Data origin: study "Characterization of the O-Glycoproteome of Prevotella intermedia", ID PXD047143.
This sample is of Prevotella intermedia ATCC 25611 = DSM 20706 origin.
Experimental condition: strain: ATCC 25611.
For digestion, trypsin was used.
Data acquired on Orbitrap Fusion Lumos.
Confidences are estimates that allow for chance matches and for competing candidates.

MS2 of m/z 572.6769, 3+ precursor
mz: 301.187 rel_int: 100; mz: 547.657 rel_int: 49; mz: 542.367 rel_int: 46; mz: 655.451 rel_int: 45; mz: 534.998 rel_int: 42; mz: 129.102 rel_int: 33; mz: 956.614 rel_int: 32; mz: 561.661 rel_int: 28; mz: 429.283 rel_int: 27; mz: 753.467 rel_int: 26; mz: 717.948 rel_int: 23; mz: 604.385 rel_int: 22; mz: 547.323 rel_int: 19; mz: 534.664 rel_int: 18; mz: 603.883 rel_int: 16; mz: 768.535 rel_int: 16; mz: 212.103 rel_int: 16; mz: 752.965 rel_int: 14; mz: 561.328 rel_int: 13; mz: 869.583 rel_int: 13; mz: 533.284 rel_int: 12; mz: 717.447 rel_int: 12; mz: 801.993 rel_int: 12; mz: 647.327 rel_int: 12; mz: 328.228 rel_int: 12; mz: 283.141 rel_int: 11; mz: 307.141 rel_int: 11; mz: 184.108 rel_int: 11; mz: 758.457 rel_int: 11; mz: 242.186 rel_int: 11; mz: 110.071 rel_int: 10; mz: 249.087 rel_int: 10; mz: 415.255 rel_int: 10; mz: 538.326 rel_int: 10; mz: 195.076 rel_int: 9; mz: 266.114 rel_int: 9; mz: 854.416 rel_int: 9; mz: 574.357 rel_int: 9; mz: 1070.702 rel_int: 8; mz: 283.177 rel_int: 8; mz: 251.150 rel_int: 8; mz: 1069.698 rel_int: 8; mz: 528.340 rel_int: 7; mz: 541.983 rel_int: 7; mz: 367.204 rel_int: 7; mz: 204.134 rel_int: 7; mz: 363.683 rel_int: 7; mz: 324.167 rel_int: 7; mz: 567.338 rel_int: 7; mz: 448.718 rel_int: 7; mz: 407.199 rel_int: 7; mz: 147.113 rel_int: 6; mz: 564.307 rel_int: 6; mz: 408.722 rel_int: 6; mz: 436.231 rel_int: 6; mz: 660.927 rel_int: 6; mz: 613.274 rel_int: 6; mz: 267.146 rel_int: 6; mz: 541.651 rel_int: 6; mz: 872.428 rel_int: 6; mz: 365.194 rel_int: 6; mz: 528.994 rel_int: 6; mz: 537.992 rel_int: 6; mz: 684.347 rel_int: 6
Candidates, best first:
1. NPANIHISTLLLKPGK 0.99
Modifications: none | Explained intensity: 61% | Backbone bonds with an ion: 14 of 15 | Order not shown by the fragments: N4-I5
Ions assigned:
- 301.187: y3
- 542.367: y5
- 655.451: y6
- 129.102: y1-18
- 956.614: y9
- 429.283: y4
- 604.385: y11(2+) 13C
- 534.664: y15(3+)
- 603.883: y11(2+)
- 768.535: y7
- 212.103: b2
- 752.965: y14(2+)
- 869.583: y8
- 533.284: internal PANIH
- 717.447: y13(2+)
- 647.327: b6
- 328.228: y6(2+)
- 283.141: b3
- 184.108: a2
- 242.186: internal LK
- 110.071: imm H
- 415.255: internal ISTL
- 195.076: b2-17
- 266.114: b3-17
- 1070.702: y10 13C
- 283.177: y3-18
- 251.150: internal IH
- 1069.698: y10
- 204.134: y2
- 324.167: b6(2+)
- 147.113: y1
- 436.231: internal ANIH
- 365.194: internal NIH